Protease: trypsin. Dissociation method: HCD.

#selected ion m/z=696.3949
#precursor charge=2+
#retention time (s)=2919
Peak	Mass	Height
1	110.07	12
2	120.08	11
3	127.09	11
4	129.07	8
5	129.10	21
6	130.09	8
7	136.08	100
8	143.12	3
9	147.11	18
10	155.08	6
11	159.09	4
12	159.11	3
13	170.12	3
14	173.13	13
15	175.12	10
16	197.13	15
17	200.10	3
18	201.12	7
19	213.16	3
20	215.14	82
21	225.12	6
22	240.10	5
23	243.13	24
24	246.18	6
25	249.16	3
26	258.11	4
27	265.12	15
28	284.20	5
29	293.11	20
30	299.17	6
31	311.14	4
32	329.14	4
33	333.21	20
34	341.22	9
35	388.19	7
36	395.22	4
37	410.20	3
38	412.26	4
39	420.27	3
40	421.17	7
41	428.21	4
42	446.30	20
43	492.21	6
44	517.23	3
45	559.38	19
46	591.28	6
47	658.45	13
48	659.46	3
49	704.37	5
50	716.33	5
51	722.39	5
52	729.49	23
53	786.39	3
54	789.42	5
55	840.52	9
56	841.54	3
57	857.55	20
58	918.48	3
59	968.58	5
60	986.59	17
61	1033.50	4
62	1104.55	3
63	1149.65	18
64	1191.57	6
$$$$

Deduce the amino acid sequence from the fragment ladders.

With m/z 696.3949 and charge 2+, the precursor has a neutral mass of 1390.775 Da.

Stepping through the y ions from the C-terminus, beginning from water plus a proton (19.018):
y1 147.11: +128.09 = K
y2 246.18: +99.07 = V
y3 333.21: +87.03 = S
y4 446.30: +113.09 = L/I
y5 559.38: +113.08 = L/I
y6 658.45: +99.07 = V
y7 729.49: +71.04 = A
y8 857.55: +128.06 = Q
y9 986.59: +129.04 = E
y10 1149.65: +163.06 = Y
Final y -> MH+: 242.13 = a gap consistent with E + L/I, or K + N

Reading, N- to C-terminus: (242.13 Da)YEQAVLLSVK (unresolved stretches are given as masses). I and L are not distinguished.

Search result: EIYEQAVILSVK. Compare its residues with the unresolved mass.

Gap 242.13 -> EI (242.127)
Peptide mass: 1390.771 Da (calculated).

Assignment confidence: 99%
Assigned peaks:
y_1+	147.11
y_2+	246.18
y_3+	333.21
y_4+	446.30
y_5+	559.38
y_6+	658.45
y_7+	729.49
y_8+	857.55
y_9+	986.59
y_10+	1149.65
b_2+	243.13
y_1-H2O+	129.10
y_1-NH3+	130.09
y_8-NH3+	840.52
y_8-H2O++	420.27
y_9-H2O+	968.58
b_2-H2O+	225.12
b_3-H2O+	388.19
b_4-H2O+	517.23
b_6-H2O+	716.33
a_2+	215.14
internal-LS-CO	173.13
internal-QA	200.10
internal-LS	201.12
internal-VI	213.16
internal-EQ-H2O	240.10
internal-EQ	258.11
internal-YE-CO	265.12
internal-AVI	284.20
internal-YE	293.11
internal-QAV	299.17
internal-EQA-H2O	311.14
internal-EQA	329.14
internal-YEQ	421.17
internal-EQAV	428.21
internal-YEQA	492.21
Y immonium	136.08